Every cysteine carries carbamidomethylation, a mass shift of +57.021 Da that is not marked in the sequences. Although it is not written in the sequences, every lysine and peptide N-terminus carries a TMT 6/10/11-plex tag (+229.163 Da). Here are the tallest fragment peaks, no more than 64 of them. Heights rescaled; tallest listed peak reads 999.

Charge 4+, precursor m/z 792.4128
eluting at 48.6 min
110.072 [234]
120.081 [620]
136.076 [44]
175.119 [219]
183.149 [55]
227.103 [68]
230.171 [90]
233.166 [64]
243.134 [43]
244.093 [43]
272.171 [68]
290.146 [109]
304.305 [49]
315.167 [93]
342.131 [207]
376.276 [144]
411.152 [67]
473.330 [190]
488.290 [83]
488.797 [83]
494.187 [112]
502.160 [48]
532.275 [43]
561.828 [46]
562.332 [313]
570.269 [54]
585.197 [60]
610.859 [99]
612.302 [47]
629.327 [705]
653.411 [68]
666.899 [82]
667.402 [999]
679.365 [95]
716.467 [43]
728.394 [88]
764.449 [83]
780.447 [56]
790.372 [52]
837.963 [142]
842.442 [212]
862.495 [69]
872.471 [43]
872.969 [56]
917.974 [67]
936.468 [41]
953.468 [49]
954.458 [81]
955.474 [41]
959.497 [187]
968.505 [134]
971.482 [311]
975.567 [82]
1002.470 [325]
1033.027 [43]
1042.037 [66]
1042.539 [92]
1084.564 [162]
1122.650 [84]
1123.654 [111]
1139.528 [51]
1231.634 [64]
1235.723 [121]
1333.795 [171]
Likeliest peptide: EKPYFPIPEDCTFIQ[Deamidated]NVPLEDR
Confidence: 0.85
Could also be: EKPYFPIPEDCTFIQN[Deamidated]VPLEDR, probability 0.10
The site of the modification is ambiguous.
Mods: deamidation on Q15
Elemental formula: C139[13C]8H222N30[15N]2O43S
Calculated mass: 3165.6098 Da
From protein: Heterogeneous nuclear ribonucleoprotein U (Hnrnpu, Q6IMY8)
Protein positions: 437-458
Species: Rattus norvegicus
Neutral mass: 3165.622 Da
Order not shown by the fragments: E1-K2, P3-Y4, P8-E9, L19-E20
Fragment assignments for the leading candidate:
mz,ion
667.402,b7++
629.327,y5
120.081,immonium F
562.332,b5++
971.482,y8
175.119,y1
842.442,y7
342.131,int(PED)
959.497,b12-H2O++
1333.795,b7
1084.564,y9
837.963,b10++
968.505,b12++
1123.654,b5
290.146,y2
610.859,b6++
315.167,y5++
1042.539,b13++ isotope
230.171,tag ion
728.394,y6
488.797,b4++
954.458,y8-NH3
227.103,int(PE)
917.974,b11++
1042.037,b13++
1231.634,y10
780.447,b9++
953.468,y8-H2O
502.160,int(PEDC)
612.302,y5-NH3
136.076,immonium Y
716.467,b2
532.275,y4
1033.027,b13-H2O++
243.134,int(IQ[Deamidated])
244.093,int(Q[Deamidated]N)

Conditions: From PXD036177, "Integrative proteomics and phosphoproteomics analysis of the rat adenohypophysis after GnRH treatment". The material is from Rattus norvegicus. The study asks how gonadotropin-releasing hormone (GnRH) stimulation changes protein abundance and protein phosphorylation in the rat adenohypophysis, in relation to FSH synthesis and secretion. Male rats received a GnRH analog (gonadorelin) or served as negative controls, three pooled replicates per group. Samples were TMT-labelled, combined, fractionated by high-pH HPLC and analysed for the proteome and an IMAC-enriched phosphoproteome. Recorded for this sample: material: adenohypophysis; multiplexed conditions: negative control and GnRH (gonadorelin) treated. Digestion enzyme: trypsin. Fragment spectra were generated by HCD and measured on Q Exactive HF.